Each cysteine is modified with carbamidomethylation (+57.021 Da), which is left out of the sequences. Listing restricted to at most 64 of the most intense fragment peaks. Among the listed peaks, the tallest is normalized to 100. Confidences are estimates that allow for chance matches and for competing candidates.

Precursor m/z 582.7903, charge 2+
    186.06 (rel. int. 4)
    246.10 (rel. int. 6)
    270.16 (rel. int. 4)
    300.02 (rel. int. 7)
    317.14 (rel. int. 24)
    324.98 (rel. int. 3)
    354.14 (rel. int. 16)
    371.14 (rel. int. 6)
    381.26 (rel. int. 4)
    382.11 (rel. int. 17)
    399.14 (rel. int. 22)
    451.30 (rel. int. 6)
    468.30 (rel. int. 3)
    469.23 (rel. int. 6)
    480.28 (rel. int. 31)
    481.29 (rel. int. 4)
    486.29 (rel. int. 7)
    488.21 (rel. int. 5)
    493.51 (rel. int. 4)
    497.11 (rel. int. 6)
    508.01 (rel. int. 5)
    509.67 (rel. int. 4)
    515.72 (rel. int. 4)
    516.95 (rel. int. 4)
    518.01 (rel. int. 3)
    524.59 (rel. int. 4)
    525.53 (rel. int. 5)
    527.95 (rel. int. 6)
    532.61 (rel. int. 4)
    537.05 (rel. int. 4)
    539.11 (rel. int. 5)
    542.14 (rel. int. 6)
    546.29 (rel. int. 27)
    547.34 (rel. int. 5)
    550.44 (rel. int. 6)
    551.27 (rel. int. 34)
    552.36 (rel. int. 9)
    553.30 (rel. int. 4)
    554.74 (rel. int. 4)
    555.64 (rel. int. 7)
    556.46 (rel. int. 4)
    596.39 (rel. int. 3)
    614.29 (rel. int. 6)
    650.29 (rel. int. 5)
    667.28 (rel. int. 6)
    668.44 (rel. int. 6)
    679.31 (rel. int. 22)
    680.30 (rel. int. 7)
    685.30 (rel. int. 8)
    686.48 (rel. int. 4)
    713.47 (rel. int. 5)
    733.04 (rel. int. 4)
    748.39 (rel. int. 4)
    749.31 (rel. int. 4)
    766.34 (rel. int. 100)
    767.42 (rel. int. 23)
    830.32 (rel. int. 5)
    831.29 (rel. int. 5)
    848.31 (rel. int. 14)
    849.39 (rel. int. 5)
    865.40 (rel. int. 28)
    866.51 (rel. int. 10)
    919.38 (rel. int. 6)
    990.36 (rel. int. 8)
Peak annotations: y2+ = 246.10; y3+ = 317.14; y4+ = 480.28; y5+ = 551.27; y6+ = 679.31; y7+ = 766.34; y8+ = 865.40; b4+ = 300.02; b5+ = 399.14; b6+ = 486.29; b7+ = 614.29; b8+ = 685.30; b9+ = 848.31; b10+ = 919.38; b11+ = 990.36; y7-H2O+ = 748.39; b5-NH3+ = 382.11; b6-NH3+ = 469.23; b8-H2O+ = 667.28; b9-H2O+ = 830.32; b9-NH3+ = 831.29; a5+ = 371.14; y4+ iso1 = 481.29; y5+ iso1 = 552.36; y6+ iso1 = 680.30; b8+ iso1 = 686.48; y7+ iso1 = 767.42; b9+ iso1 = 849.39; y8+ iso1 = 866.51
Proposed peptide: GGGQVSQAYAAR
Confidence: 99%
Modifications: none
Formula: C48H77N17O17
Monoisotopic mass: 1163.5683 Da
Explained intensity: 69%
Cleavage: one end was not made by the enzyme
Stretches of unproven order: G1-Q4

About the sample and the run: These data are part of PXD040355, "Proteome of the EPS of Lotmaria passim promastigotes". Sample conditions: organism: Lotmaria passim; material: extracellular polymeric substances with extracellular vesicles from promastigotes; time: late-log phase; extract: 100,000 x g ultracentrifugation pellet, in-gel trypsin digest. The protease used was trypsin. Run on LTQ Orbitrap Velos, fragmented with CID. Fragment m/z values are accurate only to about 0.5.